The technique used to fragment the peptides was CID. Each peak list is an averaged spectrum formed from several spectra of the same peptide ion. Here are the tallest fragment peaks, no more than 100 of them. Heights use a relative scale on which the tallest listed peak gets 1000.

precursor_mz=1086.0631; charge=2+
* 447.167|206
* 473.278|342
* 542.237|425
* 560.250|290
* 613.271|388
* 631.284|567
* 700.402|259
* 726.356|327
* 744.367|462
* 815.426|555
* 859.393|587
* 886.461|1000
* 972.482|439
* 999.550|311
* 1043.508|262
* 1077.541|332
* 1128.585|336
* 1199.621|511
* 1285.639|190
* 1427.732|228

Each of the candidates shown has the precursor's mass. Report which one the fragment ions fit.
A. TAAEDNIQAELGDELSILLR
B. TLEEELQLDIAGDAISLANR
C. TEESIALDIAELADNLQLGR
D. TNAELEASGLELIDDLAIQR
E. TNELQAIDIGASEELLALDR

TEESIALDIAELADNLQLGR, listed as C. b and y ions matched in the spectrum: 0 for A, 2 for B, 16 for C, 0 for D and 0 for E.

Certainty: confident, 99%
Marked peaks: 886.461 y8, 859.393 b8, 631.284 b6, 815.426 y7, 1199.621 y11, 744.367 b7, 972.482 b9, 542.237 b5-H2O, 613.271 b6-H2O, 473.278 y4, 1128.585 y10, 1077.541 precursor-NH3²⁺, 726.356 b7-H2O, 999.550 y9, 560.250 b5, 1043.508 b10, 700.402 y6, 1427.732 y13, 447.167 b4, 1285.639 b12